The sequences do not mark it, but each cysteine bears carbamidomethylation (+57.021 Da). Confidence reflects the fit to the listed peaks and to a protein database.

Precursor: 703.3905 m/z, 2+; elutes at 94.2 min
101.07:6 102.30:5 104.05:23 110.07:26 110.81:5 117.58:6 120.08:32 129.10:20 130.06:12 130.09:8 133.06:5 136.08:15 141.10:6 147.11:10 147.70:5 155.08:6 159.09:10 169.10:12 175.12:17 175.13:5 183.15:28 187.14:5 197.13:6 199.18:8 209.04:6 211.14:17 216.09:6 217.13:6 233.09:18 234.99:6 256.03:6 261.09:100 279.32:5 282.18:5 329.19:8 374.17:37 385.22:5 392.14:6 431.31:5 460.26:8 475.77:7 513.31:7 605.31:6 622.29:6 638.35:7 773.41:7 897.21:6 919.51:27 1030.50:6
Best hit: MELIPALTNYLK
Match probability: 0.90
Lower-ranked matches: n/a
Chemical formula: C65H108N14O18S; Calculated monoisotopic mass: 1404.7687 Da; Error: -1.6 ppm; Cleavages seen: 5 of 11; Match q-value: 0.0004; Species: Nitrospira moscoviensis; Order not fixed by the main ion series: M1-E2, P5-L7, T8-L11
Assignments: 147.11: y1; 638.35: y5; 919.51: y8; 460.26: y8(2+); 261.09: b2; 374.17: b3; 129.10: y1-H2O; 130.09: y1-NH3; 233.09: a2; 141.10: int. PA-CO; 169.10: int. PA; 183.15: int. IP-CO; 211.14: int. IP; 216.09: int. TN; 282.18: int. IPA; 104.05: imm M; 136.08: imm Y

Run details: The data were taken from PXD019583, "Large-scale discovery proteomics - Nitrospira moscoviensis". Material from Nitrospira moscoviensis was analysed. The digest was prepared with trypsin. Spectra from Q Exactive.